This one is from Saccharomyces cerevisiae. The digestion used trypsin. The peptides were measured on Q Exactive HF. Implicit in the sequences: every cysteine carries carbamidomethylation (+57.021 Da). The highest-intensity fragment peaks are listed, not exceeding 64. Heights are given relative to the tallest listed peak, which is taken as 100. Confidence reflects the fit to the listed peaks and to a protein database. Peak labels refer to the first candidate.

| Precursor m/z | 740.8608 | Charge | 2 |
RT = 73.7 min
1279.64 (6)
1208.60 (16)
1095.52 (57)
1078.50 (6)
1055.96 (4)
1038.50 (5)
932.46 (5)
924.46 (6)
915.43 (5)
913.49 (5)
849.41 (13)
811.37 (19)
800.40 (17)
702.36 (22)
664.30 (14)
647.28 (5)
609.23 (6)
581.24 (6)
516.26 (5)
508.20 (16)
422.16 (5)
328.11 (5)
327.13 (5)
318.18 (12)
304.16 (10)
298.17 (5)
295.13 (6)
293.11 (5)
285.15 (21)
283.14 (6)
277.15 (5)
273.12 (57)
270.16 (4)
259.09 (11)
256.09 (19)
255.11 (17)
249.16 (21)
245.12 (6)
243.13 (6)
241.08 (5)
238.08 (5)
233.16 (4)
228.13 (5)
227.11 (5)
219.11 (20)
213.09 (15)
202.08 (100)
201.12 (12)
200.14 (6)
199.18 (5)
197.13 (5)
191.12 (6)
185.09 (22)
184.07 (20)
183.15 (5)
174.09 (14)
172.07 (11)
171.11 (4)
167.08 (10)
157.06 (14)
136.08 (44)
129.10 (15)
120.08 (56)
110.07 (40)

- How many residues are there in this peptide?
  It contains 13 residues.

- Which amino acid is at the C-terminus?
  Tyrosine [Y].

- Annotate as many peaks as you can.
  202.08 (b2) | 1095.52 (y9) | 273.12 (b3) | 120.08 (immonium F) | 136.08 (immonium Y) | 185.09 (int(PD-CO)) | 285.15 (int(IGN)) | 184.07 (b2-H2O) | 811.37 (y6) | 256.09 (b3-NH3) | 255.11 (b3-H2O) | 508.20 (y4) | 1208.60 (y10) | 213.09 (int(PD)) | 664.30 (y5) | 174.09 (a2) | 172.07 (int(GN)) | 924.46 (y7) | 200.14 (int(NL-CO)) | 245.12 (a3) | 1279.64 (y11) | 1078.50 (y9-NH3) | 1038.50 (y8) | 228.13 (int(NL)) | 647.28 (y5-NH3) | 516.26 (int(FRPD)) | 327.13 (int(PDN)) | 171.11 (int(IG))

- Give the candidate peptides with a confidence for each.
  NSAIGNLFRPDNY
Confidence in the match: almost certain, 99%
Runners-up: -